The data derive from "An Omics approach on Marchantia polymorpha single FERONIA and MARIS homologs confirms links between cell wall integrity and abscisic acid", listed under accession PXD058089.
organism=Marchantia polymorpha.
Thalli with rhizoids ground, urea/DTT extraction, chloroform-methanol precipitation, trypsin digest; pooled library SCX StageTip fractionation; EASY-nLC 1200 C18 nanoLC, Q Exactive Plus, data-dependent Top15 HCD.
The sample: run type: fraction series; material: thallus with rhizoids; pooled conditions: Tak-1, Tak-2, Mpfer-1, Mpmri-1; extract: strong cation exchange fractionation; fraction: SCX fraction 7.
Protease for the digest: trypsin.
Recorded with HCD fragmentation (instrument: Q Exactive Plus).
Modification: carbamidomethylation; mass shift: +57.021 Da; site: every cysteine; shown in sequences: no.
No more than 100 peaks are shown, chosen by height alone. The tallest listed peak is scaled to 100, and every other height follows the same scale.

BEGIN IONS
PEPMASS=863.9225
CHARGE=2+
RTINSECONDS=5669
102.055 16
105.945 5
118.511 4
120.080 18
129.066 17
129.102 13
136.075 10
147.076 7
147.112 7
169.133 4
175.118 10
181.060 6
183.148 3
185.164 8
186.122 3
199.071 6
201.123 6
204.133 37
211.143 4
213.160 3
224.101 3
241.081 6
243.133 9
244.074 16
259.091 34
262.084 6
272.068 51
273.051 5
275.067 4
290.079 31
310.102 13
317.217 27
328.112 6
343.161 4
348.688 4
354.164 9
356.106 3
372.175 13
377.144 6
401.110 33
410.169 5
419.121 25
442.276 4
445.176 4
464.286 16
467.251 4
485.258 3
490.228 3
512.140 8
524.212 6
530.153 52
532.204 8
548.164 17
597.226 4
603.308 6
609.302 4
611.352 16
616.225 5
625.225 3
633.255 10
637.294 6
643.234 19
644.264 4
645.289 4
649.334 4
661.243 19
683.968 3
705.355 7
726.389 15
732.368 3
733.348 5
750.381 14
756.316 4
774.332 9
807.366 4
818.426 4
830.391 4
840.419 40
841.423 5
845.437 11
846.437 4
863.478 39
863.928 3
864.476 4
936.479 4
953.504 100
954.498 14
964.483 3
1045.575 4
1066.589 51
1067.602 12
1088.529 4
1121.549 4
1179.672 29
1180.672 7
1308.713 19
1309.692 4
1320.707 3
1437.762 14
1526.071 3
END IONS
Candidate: ECEELILNDFFLGK
Est. probability: 99%
Elemental formula: C78H119N17O25S
Theoretical neutral mass: 1725.8284 Da
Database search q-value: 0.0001
Source protein: Eukaryotic translation initiation factor 3 subunit E (AXG93_3960s1480, A0A176VI58)
Organism: Marchantia polymorpha
Observed mass: 1725.830 Da
Residues the ladder does not order: E1-C2, N8-D9
Fragment matches:
mz,ion
102.06,a1
120.08,imm F
129.10,y1-H2O
147.11,y1
186.12,y2-H2O
204.13,y2
241.08,EE-H2O internal
243.13,EL internal
259.09,EE internal
262.08,a2
272.07,b2-H2O
290.08,b2
317.22,y3
343.16,LND internal
354.16,EEL-H2O internal
372.18,EEL internal
377.14,NDF internal
401.11,b3-H2O
410.17,DFF internal
419.12,b3
464.29,y4
485.26,EELI internal
490.23,LNDF internal
524.21,NDFF internal
530.15,b4-H2O
532.20,CEEL internal
548.16,b4
611.35,y5
633.26,a5
643.23,b5-H2O
661.24,b5
756.32,b6-H2O
774.33,b6
840.42,y7
841.42,y7+i
936.48,y8-NH3
953.50,y8
1066.59,y9
1179.67,y10
1180.67,y10+i
1308.71,y11
1437.76,y12